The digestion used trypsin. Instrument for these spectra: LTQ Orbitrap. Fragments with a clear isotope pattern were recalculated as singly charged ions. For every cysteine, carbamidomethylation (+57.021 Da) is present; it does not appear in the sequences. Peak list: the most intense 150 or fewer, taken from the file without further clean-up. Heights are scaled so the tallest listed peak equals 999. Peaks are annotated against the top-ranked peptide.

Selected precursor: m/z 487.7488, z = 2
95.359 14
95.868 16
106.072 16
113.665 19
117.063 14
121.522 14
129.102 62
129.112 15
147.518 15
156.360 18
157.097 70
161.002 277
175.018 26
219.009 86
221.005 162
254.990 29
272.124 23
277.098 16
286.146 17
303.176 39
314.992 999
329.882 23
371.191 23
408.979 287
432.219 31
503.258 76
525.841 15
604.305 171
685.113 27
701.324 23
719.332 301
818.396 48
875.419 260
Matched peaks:
303.176 → y2
432.219 → y3
503.258 → y4
604.305 → y5
719.332 → y6
818.396 → y7
875.419 → y8
157.097 → b2
371.191 → b4
286.146 → y2-NH3
701.324 → y6-H2O
129.102 → a2
272.124 → GVD internal
129.112 → imm. R
Leading candidate: VGVDTAEQR
Reliability: 99%
Other possibilities: none close
Molecular formula: C39H67N13O16
Calculated monoisotopic mass: 973.4829 Da
Cleavages seen: 7 of 8
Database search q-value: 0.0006
Protein: Flagellar filament outer layer protein FlaA, putative (TDE_1409, Q73MU8)
Protein positions: 38-46
Measured neutral mass: 973.483 Da